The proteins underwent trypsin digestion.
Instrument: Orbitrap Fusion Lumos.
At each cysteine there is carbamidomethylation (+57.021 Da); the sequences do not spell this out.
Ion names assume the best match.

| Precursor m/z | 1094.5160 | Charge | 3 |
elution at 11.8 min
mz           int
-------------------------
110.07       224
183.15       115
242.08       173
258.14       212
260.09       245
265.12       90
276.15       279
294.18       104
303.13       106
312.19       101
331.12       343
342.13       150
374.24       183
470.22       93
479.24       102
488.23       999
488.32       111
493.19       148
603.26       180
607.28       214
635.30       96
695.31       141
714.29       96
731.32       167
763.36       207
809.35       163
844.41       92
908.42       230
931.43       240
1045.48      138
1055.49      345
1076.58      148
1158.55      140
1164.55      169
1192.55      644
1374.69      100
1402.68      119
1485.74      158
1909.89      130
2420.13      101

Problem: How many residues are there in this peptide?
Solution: The peptide is 31 residues long.

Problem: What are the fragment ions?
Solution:
276.15  y2 +EK
488.23  y4 +PD
603.26  y5 +D
731.32  y6 +Q
844.41  y7 +I
931.43  y8 +S
1045.48  y9 +N
1158.55  y10 +L
260.09  b3 +GSD
331.12  b4 +A
695.31  b8
809.35  b9 +N
908.42  b10 +V
1055.49  b11 +F
1192.55  b12 +H
1402.68  b14 +PL
1909.89  b19
258.14  y2-H2O
470.22  y4-H2O
714.29  y6-NH3
242.08  b3-H2O
1485.74  b15-H2O
2420.13  b24-H2O
303.13  a4
1164.55  a12
1374.69  a14
265.12  internal TY
294.18  internal PLT-H2O
312.19  internal PLT
342.13  internal PDE
110.07  immonium H

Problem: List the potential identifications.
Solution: GSDAVGAHNVFHPLTYEGGVDLNSIQDPDEK (confidence 0.99)

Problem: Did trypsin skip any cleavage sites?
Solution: There are none.